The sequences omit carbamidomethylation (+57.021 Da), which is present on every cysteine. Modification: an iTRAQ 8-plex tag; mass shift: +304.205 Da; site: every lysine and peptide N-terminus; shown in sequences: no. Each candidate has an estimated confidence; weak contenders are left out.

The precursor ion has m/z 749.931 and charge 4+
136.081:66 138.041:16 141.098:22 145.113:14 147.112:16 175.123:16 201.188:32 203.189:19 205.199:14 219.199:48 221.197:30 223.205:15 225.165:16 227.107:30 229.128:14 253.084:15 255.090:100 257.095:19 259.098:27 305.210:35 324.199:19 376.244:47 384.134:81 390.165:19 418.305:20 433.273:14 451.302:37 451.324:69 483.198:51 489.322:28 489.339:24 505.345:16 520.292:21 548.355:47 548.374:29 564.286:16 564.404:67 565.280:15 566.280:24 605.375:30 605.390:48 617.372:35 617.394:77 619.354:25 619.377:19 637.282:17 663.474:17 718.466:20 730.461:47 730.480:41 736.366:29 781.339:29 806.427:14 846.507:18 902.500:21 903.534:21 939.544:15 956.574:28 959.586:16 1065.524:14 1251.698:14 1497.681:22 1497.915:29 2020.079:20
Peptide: ALQLPEYPNKEELEAVLK, 0.99
Elemental formula: C116[13C]21H226N31[15N]3O39
Intensity explained: 21%
Backbone bonds with an ion: 8 of 17
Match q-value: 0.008
Residues whose order the peaks leave open: P5-E6, Y7-A15
Matched peaks:
451.324: y1
564.404: y2
663.474: y3
376.244: b1
489.339: b2
617.394: b3
730.480: b4
956.574: b6
390.165: int(PEY)

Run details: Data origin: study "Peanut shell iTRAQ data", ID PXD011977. The origin of the sample is Arachis hypogaea. Conditions of this sample: run type: fraction series; material: shell; extract: high-pH reversed-phase peptide fraction; itraq channels: mixed treatment conditions. Peptides were produced with trypsin as the protease. The instrument in this experiment was TripleTOF 5600.